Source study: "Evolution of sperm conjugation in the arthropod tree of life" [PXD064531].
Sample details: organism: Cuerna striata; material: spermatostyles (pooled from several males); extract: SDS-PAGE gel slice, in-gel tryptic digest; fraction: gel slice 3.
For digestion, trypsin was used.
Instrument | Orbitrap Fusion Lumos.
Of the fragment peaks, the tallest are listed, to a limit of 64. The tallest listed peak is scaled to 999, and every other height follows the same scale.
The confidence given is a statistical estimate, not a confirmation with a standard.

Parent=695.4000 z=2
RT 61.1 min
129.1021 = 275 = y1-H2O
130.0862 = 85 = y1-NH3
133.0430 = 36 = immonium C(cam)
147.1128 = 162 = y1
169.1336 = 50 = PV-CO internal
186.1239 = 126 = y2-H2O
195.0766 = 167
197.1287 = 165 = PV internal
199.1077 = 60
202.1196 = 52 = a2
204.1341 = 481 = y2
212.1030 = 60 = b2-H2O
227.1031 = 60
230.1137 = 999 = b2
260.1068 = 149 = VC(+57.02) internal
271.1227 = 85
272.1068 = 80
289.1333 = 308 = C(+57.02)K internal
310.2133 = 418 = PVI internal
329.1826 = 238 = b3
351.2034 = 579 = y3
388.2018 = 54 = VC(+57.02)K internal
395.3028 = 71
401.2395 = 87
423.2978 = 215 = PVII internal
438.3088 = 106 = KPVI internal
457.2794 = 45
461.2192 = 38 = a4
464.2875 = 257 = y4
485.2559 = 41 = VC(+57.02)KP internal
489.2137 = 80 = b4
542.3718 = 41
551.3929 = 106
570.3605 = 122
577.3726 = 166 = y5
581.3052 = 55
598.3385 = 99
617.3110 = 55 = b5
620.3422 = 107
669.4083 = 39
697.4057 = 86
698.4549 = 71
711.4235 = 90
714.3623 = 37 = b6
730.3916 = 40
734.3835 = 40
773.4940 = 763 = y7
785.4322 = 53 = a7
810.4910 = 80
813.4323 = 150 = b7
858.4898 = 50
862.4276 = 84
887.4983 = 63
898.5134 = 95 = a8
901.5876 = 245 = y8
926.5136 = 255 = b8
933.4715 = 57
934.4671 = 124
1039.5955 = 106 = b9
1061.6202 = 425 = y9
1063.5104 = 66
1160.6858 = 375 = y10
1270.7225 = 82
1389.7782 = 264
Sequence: TQVC(+57.02)KPVIIFGK
Reliability: 99%
Chemical formula: C64H108N16O16S
Monoisotopic mass: 1388.7850 Da
Precursor mass error: +0.3 ppm
Bonds covered: 10 of 11
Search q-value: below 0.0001
Protein: Uncharacterized protein (g.21967, A0A1B6GLW6)
Measured neutral mass: 1388.785 Da